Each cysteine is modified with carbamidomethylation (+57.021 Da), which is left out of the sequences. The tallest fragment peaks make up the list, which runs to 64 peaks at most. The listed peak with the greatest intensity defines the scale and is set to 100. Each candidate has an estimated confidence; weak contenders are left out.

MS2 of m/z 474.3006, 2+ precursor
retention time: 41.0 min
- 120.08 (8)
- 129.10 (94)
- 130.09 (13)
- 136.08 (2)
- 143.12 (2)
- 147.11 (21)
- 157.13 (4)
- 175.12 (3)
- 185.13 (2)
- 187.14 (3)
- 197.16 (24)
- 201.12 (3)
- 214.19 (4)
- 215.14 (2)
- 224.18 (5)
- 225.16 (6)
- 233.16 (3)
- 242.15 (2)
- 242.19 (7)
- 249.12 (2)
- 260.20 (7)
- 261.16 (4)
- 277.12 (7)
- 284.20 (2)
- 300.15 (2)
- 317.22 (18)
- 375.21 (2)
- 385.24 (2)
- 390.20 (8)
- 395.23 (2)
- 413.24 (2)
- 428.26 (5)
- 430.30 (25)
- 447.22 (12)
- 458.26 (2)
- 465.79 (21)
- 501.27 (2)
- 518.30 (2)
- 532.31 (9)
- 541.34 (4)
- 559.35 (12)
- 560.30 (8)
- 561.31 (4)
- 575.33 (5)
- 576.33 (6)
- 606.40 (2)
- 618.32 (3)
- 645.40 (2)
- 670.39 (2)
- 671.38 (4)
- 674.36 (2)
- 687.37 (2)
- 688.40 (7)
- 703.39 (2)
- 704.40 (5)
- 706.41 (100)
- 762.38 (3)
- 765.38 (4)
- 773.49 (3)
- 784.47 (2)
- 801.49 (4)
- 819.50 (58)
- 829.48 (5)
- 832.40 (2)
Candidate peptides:
- KIFELGLK, almost certain, 99%
Calculated monoisotopic mass: 946.5852 Da
Explained intensity: 79%
Cleavages seen: 7 of 7
Source protein: Cleavage stimulation factor subunit 3 (CSTF3, Q12996)
Residues: 431-438
Precursor neutral mass: 946.587 Da
Order not shown by the fragments: none
Assigned peaks:
120.08 immonium F
129.10 y(1)-H2O
130.09 y(1)-NH3
147.11 y(1)
214.19 a(2)
224.18 b(2)-H2O
225.16 b(2)-NH3
233.16 int IF-CO
242.19 b(2)
249.12 int FE-CO
260.20 y(2)
261.16 int IF
277.12 int FE
284.20 int LGL
317.22 y(3)
390.20 int IFE
413.24 int ELGL
430.30 y(4)
447.22 int FELG
465.79 parent-NH3++
501.27 b(4)-NH3
518.30 b(4)
541.34 y(5)-H2O
559.35 y(5)
670.39 b(6)-H2O
671.38 b(6)-NH3
688.40 b(6)
706.41 y(6)
773.49 a(7)
784.47 b(7)-NH3
801.49 b(7)
819.50 y(7)

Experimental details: This one is from Homo sapiens. Fragment ions were generated by HCD.